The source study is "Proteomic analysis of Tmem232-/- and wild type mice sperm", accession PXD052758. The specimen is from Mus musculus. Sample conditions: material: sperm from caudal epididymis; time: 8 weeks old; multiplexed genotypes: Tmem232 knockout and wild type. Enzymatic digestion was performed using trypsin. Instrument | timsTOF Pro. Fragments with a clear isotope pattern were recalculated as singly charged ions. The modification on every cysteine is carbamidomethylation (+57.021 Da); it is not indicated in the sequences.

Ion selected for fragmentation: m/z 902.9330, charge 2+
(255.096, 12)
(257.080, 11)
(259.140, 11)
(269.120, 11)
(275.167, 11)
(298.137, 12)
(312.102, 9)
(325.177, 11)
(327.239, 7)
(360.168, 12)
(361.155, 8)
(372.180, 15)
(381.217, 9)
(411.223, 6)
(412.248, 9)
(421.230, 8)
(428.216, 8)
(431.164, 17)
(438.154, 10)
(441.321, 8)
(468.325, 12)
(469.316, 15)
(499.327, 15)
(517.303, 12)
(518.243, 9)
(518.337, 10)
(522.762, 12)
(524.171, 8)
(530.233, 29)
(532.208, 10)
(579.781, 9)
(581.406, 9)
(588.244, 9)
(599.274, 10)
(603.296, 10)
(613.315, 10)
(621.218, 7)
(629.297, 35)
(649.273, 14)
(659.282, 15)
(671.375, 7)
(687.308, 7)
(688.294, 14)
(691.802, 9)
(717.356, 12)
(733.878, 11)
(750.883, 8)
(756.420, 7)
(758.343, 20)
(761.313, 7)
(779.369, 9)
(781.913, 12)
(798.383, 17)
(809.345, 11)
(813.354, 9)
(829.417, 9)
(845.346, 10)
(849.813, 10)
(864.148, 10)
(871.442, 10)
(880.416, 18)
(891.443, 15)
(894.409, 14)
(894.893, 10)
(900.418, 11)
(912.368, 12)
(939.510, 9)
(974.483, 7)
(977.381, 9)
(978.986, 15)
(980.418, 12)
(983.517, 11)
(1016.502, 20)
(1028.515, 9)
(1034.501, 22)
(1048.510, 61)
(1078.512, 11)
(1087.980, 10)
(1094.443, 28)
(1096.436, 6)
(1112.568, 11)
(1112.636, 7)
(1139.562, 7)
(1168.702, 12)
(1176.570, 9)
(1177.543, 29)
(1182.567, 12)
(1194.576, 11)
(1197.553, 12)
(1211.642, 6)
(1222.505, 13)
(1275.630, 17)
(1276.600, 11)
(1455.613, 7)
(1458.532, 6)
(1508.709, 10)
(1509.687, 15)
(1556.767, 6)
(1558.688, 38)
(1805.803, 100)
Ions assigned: 530.233 b6, 579.781 y10-H2O^2+, 629.297 b7, 717.356 y6-NH3, 758.343 b8, 809.345 y15-NH3^2+, 894.409 parent-NH3^2+, 1176.570 y10, 1275.630 y11
Call: AVGACAVEPESM[Oxidation]AIIDR (prob. 0.60); alternatively something unlisted (prob. 0.40)
Measured neutral mass: 1803.851 Da